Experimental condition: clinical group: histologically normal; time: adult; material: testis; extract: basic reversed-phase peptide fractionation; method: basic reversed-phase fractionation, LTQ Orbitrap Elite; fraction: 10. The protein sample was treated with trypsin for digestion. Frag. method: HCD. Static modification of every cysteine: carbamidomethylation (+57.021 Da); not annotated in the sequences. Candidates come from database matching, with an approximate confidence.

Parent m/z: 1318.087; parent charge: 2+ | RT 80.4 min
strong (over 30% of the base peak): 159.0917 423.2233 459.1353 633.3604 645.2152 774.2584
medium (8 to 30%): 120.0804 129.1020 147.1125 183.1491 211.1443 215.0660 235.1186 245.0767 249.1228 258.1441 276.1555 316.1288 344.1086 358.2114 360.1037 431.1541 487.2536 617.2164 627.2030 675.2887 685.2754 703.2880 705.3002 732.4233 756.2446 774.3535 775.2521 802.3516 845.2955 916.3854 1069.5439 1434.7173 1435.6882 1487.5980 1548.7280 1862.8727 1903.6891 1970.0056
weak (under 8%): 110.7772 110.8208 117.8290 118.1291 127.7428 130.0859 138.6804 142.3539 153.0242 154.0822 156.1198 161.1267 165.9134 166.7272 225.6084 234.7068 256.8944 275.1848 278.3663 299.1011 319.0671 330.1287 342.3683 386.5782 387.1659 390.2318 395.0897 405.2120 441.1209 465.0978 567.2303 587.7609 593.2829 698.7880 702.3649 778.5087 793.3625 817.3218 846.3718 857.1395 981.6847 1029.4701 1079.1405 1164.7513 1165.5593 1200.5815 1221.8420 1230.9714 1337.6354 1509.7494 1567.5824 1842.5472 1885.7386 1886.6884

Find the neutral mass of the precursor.
It is 2634.159 Da, since (m/z − 1.00728) × 2 gives that value.

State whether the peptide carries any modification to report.
Yes. Modification(s): acetylation on the N-terminus.

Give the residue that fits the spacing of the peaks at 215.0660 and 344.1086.
The interval measures 129.0426 and matches glutamate (E), residue mass 129.0426.

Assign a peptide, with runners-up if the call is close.
[+42.0106]-GDEDWEAEINPHMSSYVPIFEK (confident)

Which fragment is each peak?
120.0804	immonium F
129.1020	y1-H2O
130.0859	y1-NH3
147.1125	y1
159.0917	immonium W
183.1491	int. PI-CO
211.1443	int. PI
215.0660	b2
235.1186	int. PH
245.0767	int. DE
258.1441	y2-H2O
276.1555	y2
316.1288	int. WE
330.1287	int. EAE
344.1086	b3
358.2114	int. PIF
360.1037	int. DED
387.1659	int. WEA
405.2120	y3-H2O
423.2233	y3
431.1541	int. EDW
441.1209	b4-H2O
459.1353	b4
487.2536	int. PIFE
617.2164	a5
627.2030	b5-H2O
633.3604	y5
645.2152	b5
703.2880	int. PHMSSY
732.4233	y6
756.2446	b6-H2O
774.2584	b6
845.2955	b7
1069.5439	y9
1200.5815	y10
1434.7173	y12
1885.7386	b16-H2O

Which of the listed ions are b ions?
b2, b3, b4, b5, b6 and b7.

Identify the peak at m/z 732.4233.
The peak at m/z 732.4233 is y6: the last 6 residues (VPIFEK), charge 1+.